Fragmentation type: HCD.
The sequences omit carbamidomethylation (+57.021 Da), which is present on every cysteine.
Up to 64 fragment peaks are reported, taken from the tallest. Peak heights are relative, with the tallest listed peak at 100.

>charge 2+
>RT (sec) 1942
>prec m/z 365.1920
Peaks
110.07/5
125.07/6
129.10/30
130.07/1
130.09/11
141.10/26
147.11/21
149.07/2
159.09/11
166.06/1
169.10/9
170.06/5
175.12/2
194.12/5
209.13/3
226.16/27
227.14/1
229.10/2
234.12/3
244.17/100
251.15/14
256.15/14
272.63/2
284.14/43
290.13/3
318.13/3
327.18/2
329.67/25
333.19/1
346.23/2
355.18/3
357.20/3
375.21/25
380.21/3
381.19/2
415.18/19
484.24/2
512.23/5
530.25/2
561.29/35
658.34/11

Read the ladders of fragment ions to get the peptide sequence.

A precursor at m/z 365.1920 with charge 2+ means a neutral mass of 728.369 Da.

Starting from water plus a proton (19.018), the y series reads from the C-terminus:
y1 147.11: +128.09 = K
y2 244.17: +97.06 = P
y3 375.21: +131.04 = M
y4 561.29: +186.08 = W
y5 658.34: +97.05 = P
MH+ exceeds the last y ion by 71.04, corresponding to A

b series read N-terminus first; origin at a proton (1.007):
b2 169.10: +168.09 = a gap that could be A + P
b3 355.18: +186.08 = W
Whole peptide (MH+, less water) minus the last b ion: 356.19 = a stretch that the mass alone does not identify

Record: peptide APWMPK, matched; mass 728.368 Da, calculated.

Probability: 0.99
Annotation: y1 147.11 | y2 244.17 | y3 375.21 | y4 561.29 | y5 658.34 | y5++ 329.67 | b2 169.10 | b3 355.18 | y1-H2O 129.10 | y1-NH3 130.09 | y2-H2O 226.16 | y2-NH3 227.14 | y3-H2O 357.20 | y4-NH3++ 272.63 | a2 141.10 | a3 327.18 | internal MP 229.10 | internal PW-CO 256.15 | internal PW 284.14 | internal WM-CO 290.13 | internal WM 318.13 | internal PWM 415.18 | internal PWMP 512.23 | imm W 159.09